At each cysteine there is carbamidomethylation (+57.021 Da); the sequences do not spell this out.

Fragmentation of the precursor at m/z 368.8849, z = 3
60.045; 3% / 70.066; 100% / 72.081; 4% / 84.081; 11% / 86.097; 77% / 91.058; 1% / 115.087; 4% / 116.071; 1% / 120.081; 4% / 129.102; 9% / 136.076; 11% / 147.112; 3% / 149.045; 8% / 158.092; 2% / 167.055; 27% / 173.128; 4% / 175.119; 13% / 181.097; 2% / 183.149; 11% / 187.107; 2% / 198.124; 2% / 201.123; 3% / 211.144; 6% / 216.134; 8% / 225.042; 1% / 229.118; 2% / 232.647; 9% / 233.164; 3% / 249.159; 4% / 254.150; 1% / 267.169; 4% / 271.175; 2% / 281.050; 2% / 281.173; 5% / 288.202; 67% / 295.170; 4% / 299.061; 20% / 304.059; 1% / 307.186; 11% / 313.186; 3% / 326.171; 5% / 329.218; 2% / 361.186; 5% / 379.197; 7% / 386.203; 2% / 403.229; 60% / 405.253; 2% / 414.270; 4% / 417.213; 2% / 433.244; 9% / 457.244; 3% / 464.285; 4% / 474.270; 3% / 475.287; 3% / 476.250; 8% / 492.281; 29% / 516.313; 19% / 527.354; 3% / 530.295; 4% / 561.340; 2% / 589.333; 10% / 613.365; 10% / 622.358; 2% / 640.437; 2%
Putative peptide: SKYLPLDLR
Certainty: 99%
Next best: none found
Modified residues: none
Bond coverage: 7 of 8
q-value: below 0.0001
Organism: Cryptococcus neoformans
Measured neutral mass: 1103.633 Da
Residues whose order the peaks leave open: S1-K2
Peak labels: y1 +R at 175.119, y2 +L at 288.202, y3 +D at 403.229, y4 +L at 516.313, y5 +P at 613.365, y5 2+ at 307.186, b2 +SK at 216.134, b3 +Y at 379.197, b4 +L at 492.281, b5 +P at 589.333, b5 2+ at 295.170, y1-NH3 at 158.092, y2-NH3 at 271.175, y3-NH3 at 386.203, b2-H2O at 198.124, b3-H2O at 361.186, b3-H2O 2+ at 181.097, b4-H2O at 474.270, a1 at 60.045, a4 at 464.285, a5 at 561.340, int LP-CO at 183.149, int LD-CO at 201.123, int LP at 211.144, int LD at 229.118, int PLD at 326.171, immonium P at 70.066, immonium K-NH3 at 84.081, immonium L/I at 86.097, immonium Y at 136.076

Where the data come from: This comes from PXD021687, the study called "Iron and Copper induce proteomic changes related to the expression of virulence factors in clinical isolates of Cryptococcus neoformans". Sample organism: Cryptococcus neoformans VNI. Conditions of this sample: strain: clinical isolate 2807 (VNI); material: cytoplasmic protein extract of yeast cells; medium: minimal medium. The sample was digested using trypsin. The mass spectrometer was Q Exactive HF.